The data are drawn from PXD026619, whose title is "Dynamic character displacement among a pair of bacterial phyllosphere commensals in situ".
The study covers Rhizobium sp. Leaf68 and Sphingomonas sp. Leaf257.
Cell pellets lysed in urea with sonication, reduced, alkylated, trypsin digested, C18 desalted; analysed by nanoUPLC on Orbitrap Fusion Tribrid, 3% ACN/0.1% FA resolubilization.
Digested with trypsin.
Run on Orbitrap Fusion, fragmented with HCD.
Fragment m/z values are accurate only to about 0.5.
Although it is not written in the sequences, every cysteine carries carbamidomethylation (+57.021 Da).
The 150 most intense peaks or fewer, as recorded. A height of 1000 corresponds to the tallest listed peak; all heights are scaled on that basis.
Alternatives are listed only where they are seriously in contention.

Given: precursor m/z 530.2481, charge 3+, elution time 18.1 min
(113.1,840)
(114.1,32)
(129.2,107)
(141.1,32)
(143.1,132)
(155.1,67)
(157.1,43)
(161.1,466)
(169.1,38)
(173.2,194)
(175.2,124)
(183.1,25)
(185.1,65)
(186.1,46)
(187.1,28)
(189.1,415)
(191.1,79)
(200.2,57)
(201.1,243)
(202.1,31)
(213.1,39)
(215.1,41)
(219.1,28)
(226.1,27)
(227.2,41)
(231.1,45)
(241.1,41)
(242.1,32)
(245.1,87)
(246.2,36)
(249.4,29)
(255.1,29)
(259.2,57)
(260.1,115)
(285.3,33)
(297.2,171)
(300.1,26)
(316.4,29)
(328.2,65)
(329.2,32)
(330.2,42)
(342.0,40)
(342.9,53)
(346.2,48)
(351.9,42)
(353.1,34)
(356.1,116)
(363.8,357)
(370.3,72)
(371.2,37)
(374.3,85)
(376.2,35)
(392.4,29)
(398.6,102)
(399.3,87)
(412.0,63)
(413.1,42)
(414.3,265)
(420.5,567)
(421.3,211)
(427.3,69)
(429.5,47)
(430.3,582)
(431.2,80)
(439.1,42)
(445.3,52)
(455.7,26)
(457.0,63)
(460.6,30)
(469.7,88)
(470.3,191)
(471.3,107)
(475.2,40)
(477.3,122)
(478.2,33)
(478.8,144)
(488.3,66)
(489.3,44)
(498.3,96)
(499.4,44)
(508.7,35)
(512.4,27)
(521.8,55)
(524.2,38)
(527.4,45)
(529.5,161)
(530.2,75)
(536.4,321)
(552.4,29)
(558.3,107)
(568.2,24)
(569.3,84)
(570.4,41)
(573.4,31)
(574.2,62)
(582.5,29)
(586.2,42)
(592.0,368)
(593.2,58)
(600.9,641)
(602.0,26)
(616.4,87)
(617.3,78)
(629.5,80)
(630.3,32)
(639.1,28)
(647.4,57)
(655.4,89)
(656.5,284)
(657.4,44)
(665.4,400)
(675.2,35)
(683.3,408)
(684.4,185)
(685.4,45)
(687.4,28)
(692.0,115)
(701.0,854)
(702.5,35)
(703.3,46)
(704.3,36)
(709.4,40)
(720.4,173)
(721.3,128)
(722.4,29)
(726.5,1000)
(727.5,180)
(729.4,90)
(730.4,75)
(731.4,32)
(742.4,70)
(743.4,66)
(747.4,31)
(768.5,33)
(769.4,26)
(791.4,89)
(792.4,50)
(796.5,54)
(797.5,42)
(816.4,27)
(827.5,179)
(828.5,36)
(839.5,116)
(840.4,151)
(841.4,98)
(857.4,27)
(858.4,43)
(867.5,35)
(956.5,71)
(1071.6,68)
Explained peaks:
y1	175.2
y4	430.3
y5	558.3
y6	629.5
y7	726.5
y7²⁺	363.8
y8	827.5
y8²⁺	414.3
y9	956.5
y9²⁺	478.8
y10	1071.6
y10²⁺	536.4
y11²⁺	600.9
y12²⁺	665.4
y13²⁺	701.0
b2	189.1
b3	260.1
y12-H2O²⁺	656.5
y13-H2O²⁺	692.0
a2	161.1
y4 iso1	431.2
y6 iso1	630.3
y7 iso1	727.5
y8 iso1	828.5
Sequences that fit:
- GMAEEDETPAKPSAR (confidence 0.99)
Chemical formula: C64H105N19O26S
Precursor mass error: +1.6 ppm
Share of listed intensity explained: 41%
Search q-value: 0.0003
Observed mass: 1587.722 Da
Order taken from the database: G1-M2, P12-A14